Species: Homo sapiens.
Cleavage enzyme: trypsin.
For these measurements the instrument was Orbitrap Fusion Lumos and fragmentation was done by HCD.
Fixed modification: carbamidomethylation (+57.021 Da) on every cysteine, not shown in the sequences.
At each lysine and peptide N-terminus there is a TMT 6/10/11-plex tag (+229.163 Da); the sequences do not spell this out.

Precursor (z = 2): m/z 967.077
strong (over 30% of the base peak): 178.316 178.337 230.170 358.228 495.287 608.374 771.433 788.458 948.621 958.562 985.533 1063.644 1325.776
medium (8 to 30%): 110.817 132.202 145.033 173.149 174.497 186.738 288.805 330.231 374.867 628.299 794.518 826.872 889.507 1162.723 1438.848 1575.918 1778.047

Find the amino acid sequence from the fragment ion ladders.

The neutral mass calculated from the precursor m/z 967.077 and charge 2+ is 1932.139 Da.

y series read C-terminus first; origin at water plus a proton (19.018):
y? 948.621: +929.603 = a gap, not read here
y? 1063.644: +115.023 = D
y? 1162.723: +99.079 = V
y? 1325.776: +163.053 = Y
y? 1438.848: +113.072 = L/I
y? 1575.918: +137.070 = H
The whole peptide (MH+) lies 357.23 above the last y ion, matching Q with the terminal +229.16

b series | from N-terminus | start H+ (1.007):
b1 358.228: +357.221 = Q with the terminal +229.16
b2 495.287: +137.059 = H
b3 608.374: +113.087 = L/I
b4 771.433: +163.059 = Y
b6 985.533: +214.100 = possibly D + V
From the last b ion to the whole peptide (MH+ - H2O): 929.60 = a gap, not read here

That gives QHLYVD[929.603 Da]; these steps do not settle the rest. Mass does not tell L from I, so L stands for either.

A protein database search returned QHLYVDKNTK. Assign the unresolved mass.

K(tmt)NTK(tmt) accounts for the 929.603 gap (calc. 929.606).
Total: 1932.140 Da calculated, 1932.139 Da from the precursor.

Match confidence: almost certain
Fragment ions: [(230.17, "tag ion"), (330.23, "a(1)"), (358.23, "b(1)"), (495.29, "b(2)"), (608.37, "b(3)"), (771.43, "b(4)"), (788.46, "y(9) 2+"), (948.62, "y(4)"), (958.56, "precursor-NH3 2+"), (985.53, "b(6)"), (1063.64, "y(5)"), (1162.72, "y(6)"), (1325.78, "y(7)"), (1438.85, "y(8)"), (1575.92, "y(9)")]